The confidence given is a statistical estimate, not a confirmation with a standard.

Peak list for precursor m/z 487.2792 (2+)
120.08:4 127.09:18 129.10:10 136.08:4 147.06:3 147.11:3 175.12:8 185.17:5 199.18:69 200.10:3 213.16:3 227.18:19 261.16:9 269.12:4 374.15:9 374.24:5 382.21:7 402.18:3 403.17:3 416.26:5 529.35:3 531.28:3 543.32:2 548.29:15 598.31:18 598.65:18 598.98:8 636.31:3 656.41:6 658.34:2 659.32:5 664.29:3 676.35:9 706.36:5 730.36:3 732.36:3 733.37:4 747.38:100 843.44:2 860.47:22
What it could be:
  IIAQC(pam)LNK (fairly high)
Modifications: propionamide on C5
Formula: C42H76N12O12S
Theoretical neutral mass: 972.5426 Da
Matched intensity: 67%
Backbone bonds with an ion: 7 of 7
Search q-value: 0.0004
Organism: Homo sapiens
Residues the ladder does not order: none
Peak annotations:
120.08 4 ?
127.09 18 ?
129.10 10 y1-H2O
136.08 4 ?
147.06 3 ?
147.11 3 y1
175.12 8 ?
185.17 5 ?
199.18 69 a2
200.10 3 internal-AQ
213.16 3 ?
227.18 19 b2
261.16 9 y2
269.12 4 ?
374.15 9 internal-AQC(pam)
374.24 5 y3
382.21 7 ?
402.18 3 internal-C(pam)LN
403.17 3 ?
416.26 5 ?
529.35 3 ?
531.28 3 ?
543.32 2 ?
548.29 15 y4
598.31 18 ?
598.65 18 ?
598.98 8 ?
636.31 3 ?
656.41 6 ?
658.34 2 ?
659.32 5 y5-NH3
664.29 3 ?
676.35 9 y5
706.36 5 ?
730.36 3 y6-NH3
732.36 3 ?
733.37 4 ?
747.38 100 y6
843.44 2 y7-NH3
860.47 22 y7

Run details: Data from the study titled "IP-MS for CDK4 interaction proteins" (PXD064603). The sample originates from Homo sapiens. The sample: strain: HEK-293T; material: cells; genotype: Flag-CDK4 overexpression; treatment: anti-Flag immunoprecipitation; time: 48 h after transfection; extract: Flag M2-agarose pull-down, SDS-PAGE. enzyme=trypsin. Mass spectrometer: Orbitrap Fusion Lumos. Fragmentation method: HCD.